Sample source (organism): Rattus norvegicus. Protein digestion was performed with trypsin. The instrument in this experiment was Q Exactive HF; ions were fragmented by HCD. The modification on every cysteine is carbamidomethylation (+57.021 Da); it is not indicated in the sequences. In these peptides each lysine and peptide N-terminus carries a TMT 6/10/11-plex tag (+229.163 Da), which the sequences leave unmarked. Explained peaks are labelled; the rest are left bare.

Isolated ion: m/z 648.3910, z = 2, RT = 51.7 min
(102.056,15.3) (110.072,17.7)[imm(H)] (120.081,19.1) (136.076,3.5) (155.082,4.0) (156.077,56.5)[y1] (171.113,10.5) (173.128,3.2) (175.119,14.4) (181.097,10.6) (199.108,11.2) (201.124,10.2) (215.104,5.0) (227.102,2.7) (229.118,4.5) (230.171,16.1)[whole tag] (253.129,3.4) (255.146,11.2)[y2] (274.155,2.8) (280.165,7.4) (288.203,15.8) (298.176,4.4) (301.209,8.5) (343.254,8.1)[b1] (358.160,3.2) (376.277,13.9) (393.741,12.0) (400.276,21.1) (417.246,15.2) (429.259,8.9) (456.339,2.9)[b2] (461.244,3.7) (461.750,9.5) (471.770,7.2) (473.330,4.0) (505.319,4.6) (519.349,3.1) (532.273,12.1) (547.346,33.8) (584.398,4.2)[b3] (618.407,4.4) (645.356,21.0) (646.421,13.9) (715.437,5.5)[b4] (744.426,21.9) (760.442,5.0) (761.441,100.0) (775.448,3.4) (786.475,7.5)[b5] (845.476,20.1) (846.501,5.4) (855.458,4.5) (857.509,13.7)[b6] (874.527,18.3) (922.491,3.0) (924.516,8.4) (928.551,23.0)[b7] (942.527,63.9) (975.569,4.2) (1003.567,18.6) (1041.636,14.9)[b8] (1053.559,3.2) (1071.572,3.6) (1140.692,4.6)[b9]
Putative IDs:
* LIQMAAALVH, probability 99%
Mods: only the fixed ones | Molecular formula: C56[13C]4H103N14[15N]O14S | Matched intensity: 23% | Protein match: 2',5'-phosphodiesterase 12 (Pde12, Q6AXQ5) | Protein's organism: Rattus norvegicus | Neutral mass: 1294.767 Da | Cleavage: one end was not made by the enzyme